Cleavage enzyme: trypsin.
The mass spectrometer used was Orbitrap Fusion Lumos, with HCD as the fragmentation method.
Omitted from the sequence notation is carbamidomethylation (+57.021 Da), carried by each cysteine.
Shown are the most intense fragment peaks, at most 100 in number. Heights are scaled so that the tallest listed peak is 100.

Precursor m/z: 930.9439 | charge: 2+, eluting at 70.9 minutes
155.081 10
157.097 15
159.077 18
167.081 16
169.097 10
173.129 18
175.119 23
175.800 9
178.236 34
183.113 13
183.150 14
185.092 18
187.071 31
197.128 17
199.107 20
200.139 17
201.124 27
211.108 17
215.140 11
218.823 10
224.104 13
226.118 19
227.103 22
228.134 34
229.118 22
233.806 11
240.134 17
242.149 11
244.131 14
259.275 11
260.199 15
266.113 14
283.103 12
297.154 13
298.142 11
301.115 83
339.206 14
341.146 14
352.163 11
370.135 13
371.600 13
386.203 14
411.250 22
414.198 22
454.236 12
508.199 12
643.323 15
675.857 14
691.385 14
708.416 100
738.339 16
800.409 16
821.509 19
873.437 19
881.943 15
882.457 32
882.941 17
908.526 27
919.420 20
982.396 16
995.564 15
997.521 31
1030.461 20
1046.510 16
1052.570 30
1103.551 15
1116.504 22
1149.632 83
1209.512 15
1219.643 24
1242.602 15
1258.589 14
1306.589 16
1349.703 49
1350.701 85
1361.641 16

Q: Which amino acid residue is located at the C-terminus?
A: Arginine [R].

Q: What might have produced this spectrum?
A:
#1 DANIMS[Phospho]PGSSLPSLHVR (90%)

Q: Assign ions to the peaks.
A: y6+ = 708.416 | y11+ = 1149.632 | b3+ = 301.115 | y13-H3PO4+ = 1349.703 | b2+ = 187.071 | y10+ = 1052.570 | y8+ = 908.526 | y1+ = 175.119 | y3+ = 411.250 | b4+ = 414.198 | y7+ = 821.509 | y16++ = 873.437 | a2+ = 159.077 | y9+ = 995.564 | prec-H3PO4++ = 881.943 | a4+ = 386.203 | y6-NH3+ = 691.385 | b3-H2O+ = 283.103

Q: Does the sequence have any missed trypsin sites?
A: None.

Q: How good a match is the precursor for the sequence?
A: Computed m/z 930.9373, giving +7.1 ppm error.

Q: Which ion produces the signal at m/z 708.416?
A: The ion observed at m/z 708.416 is y6+. It represents the last 6 residues (PSLHVR), charge 1+.